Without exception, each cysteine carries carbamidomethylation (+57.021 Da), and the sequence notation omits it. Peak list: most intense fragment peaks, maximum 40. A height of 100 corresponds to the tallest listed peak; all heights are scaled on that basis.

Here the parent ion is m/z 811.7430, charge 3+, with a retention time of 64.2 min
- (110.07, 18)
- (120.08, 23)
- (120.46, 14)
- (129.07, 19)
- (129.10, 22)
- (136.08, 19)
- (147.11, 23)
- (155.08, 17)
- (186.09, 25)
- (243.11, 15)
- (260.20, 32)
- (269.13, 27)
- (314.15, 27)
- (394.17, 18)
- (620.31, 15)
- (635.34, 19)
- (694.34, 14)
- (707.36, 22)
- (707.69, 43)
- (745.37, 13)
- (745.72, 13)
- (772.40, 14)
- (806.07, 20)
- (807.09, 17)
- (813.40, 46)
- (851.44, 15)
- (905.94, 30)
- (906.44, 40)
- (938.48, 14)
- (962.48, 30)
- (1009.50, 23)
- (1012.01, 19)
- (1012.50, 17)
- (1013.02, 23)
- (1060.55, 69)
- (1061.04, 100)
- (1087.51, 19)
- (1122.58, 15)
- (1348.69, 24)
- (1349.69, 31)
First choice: AGANPVIGHMHPEIFEIMNDIK, 99%
Modified residues: none
Formula: C108H169N29O31S2
Calculated monoisotopic mass: 2432.1981 Da
Precursor error: +3.7 ppm
Cleavages seen: 11 of 21
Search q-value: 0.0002
Measured neutral mass: 2432.207 Da
Fragment matches:
- (110.07, 18) <imm H>
- (120.08, 23) <imm F>
- (120.46, 14) <unknown>
- (129.07, 19) <b2>
- (129.10, 22) <y1-H2O>
- (136.08, 19) <unknown>
- (147.11, 23) <y1>
- (155.08, 17) <unknown>
- (186.09, 25) <int. AN>
- (243.11, 15) <int. GAN>
- (260.20, 32) <y2>
- (269.13, 27) <unknown>
- (314.15, 27) <b4>
- (394.17, 18) <b5-NH3>
- (620.31, 15) <y5>
- (635.34, 19) <unknown>
- (694.34, 14) <unknown>
- (707.36, 22) <unknown>
- (707.69, 43) <unknown>
- (745.37, 13) <unknown>
- (745.72, 13) <unknown>
- (772.40, 14) <unknown>
- (806.07, 20) <precursor-NH3^3>
- (807.09, 17) <unknown>
- (813.40, 46) <unknown>
- (851.44, 15) <unknown>
- (905.94, 30) <y15^2>
- (906.44, 40) <y15^2 13C>
- (938.48, 14) <unknown>
- (962.48, 30) <y16^2>
- (1009.50, 23) <y8>
- (1012.01, 19) <y17^2>
- (1012.50, 17) <unknown>
- (1013.02, 23) <unknown>
- (1060.55, 69) <y18^2>
- (1061.04, 100) <unknown>
- (1087.51, 19) <b20^2>
- (1122.58, 15) <y9>
- (1348.69, 24) <y11>
- (1349.69, 31) <y11 13C>

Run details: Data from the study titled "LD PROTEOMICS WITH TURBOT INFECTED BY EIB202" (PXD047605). Sample source (organism): Scophthalmus maximus. Recorded for this sample: material: liver lipid droplets; time: 48 hours post-injection; treatment: PBS injection (control). The digest was prepared with trypsin. Instrument used: Q Exactive HF. Fragmentation used: HCD.